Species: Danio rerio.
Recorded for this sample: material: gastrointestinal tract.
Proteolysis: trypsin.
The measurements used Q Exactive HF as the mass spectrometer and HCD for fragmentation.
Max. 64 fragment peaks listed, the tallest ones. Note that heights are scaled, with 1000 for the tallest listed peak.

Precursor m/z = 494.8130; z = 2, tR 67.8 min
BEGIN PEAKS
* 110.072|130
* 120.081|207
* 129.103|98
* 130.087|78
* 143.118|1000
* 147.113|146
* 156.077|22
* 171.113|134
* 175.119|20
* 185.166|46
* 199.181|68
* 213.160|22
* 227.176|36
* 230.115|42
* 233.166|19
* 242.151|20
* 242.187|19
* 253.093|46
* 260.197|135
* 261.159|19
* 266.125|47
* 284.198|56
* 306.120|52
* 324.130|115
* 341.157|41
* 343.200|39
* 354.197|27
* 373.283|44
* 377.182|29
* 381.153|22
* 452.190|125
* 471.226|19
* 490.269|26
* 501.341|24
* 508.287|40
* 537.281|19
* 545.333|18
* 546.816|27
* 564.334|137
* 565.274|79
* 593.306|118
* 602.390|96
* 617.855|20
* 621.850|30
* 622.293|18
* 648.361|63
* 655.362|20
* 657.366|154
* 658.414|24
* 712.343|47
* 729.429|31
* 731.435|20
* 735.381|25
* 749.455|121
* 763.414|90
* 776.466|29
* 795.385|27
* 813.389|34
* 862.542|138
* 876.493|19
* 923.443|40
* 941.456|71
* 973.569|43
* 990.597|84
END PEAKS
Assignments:
m/z 147.113: y1
m/z 261.159: y2
m/z 776.466: y7
m/z 213.160: b2
m/z 284.198: b3
m/z 129.103: y1-H2O
m/z 130.087: y1-NH3
m/z 185.166: a2
m/z 120.081: F immonium
Peptide candidates: {"VLAFLALNK": "90%"}
PTMs: none
Elemental formula: C48H81N11O11
Calculated mass: 987.6117 Da
Precursor mass error: -0.3 ppm
Cleavages seen: 4 of 8
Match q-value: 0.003
Further peaks fit a co-eluting peptide: GIADHQLFTQILK, 3+, precursor 495.28. Ions: b2 171.113, b3 242.151, y2 260.197, y3 373.283, y4 501.341, y5 602.390, b6 622.293, b7 735.381, y6 749.455, y7 862.542, y8 990.597